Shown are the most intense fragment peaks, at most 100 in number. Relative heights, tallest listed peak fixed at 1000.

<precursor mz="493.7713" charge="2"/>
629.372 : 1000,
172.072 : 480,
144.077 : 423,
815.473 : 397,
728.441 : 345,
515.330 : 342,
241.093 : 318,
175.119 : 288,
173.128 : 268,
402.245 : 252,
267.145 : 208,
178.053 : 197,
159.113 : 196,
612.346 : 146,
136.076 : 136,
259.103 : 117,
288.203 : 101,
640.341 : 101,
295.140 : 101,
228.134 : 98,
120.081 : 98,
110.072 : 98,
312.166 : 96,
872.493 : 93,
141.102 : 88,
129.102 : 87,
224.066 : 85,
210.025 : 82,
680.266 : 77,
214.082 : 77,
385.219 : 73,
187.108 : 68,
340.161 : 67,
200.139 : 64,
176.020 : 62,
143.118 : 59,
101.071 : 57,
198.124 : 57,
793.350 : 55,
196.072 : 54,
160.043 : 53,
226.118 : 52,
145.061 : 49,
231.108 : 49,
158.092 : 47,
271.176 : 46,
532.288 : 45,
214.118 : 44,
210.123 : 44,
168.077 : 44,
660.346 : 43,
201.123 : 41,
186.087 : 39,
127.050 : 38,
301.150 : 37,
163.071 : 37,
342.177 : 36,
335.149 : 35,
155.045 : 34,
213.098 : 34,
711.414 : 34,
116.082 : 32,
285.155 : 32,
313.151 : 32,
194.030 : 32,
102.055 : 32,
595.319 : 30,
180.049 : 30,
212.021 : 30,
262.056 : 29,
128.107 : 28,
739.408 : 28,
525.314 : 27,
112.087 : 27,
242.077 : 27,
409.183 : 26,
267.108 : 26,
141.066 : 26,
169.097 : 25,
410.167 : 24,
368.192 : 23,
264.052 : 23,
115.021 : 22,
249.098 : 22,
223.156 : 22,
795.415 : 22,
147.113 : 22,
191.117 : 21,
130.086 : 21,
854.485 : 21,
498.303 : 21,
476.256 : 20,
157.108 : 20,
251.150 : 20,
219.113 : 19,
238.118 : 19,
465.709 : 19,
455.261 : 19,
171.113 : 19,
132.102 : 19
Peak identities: 175.119: y(1) +R | 288.203: y(2) +L | 402.245: y(3) +N | 515.330: y(4) +L | 629.372: y(5) +N | 728.441: y(6) +V | 815.473: y(7) +S | 872.493: y(8) +G | 172.072: b(2) +[+57.0215]-GG | 259.103: b(3) +S | 157.108: y(1)-H2O | 158.092: y(1)-NH3 | 271.176: y(2)-NH3 | 385.219: y(3)-NH3 | 498.303: y(4)-NH3 | 612.346: y(5)-NH3 | 711.414: y(6)-NH3 | 854.485: y(8)-H2O | 241.093: b(3)-H2O | 340.161: b(4)-H2O | 144.077: a(2) | 231.108: a(3) | 127.050: int. GS-H2O | 145.061: int. GS | 159.113: int. SV-CO | 169.097: int. SV-H2O | 187.108: int. SV | 200.139: int. NL-CO | 214.118: int. VN | 228.134: int. NL | 301.150: int. SVN | 342.177: int. NLN | 455.261: int. NLNL | 112.087: imm(R-NH3)
Proposed sequence: [+57.0215]-GGSVNLNLR
ID confidence: 90%
Modifications: carbamidomethylation on the N-terminus; Molecular formula: C40H71N15O14; Monoisotopic mass: 985.5305 Da; Intensity explained: 61%; Cleavages seen: 8 of 8; Neutral mass: 985.528 Da; Stretches of unproven order: none

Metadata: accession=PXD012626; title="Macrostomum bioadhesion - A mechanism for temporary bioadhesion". Species: Macrostomum lignano. Experimental condition: strain: DV1; material: adhesive footprints. Peptides were generated by digestion with trypsin. Peptides were fragmented with HCD and the spectra were recorded on Q Exactive.